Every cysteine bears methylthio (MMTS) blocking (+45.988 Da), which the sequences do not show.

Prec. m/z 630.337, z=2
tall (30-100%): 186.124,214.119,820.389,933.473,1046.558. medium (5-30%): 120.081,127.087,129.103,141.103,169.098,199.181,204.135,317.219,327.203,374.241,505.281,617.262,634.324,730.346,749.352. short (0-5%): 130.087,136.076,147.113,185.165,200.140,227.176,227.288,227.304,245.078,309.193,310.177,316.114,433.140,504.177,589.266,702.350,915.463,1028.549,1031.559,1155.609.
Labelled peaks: 147.11: y1 | 204.14: y2 | 317.22: y3 | 374.24: y4 | 505.28: y5 | 634.32: y6 | 749.35: y7 | 820.39: y8 | 933.47: y9 | 1046.56: y10 | 214.12: b2 | 327.20: b3 | 129.10: y1-H2O | 130.09: y1-NH3 | 915.46: y9-H2O | 1028.55: y10-H2O | 309.19: b3-H2O | 310.18: b3-NH3 | 186.12: a2 | 199.18: int. IL-CO | 227.18: int. IL | 245.08: int. DE | 316.11: int. ADE | 433.14: int. DEMG
Peptide: NVILADEMGLGK
P(correct): 0.99
Not ruled out: n/a
Molecular formula: C54H94N14O18S
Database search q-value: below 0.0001

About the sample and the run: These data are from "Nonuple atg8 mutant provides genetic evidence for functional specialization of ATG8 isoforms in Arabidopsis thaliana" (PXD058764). The sample was obtained from Arabidopsis thaliana. Recorded for this sample: strain: Col-0; material: seedlings, 7-day-old; extract: streptavidin pull-down of biotinylated proteins, on-bead trypsin digest. For digestion, trypsin was used. Tandem mass spectra were obtained on Orbitrap Exploris 480 by means of HCD fragmentation.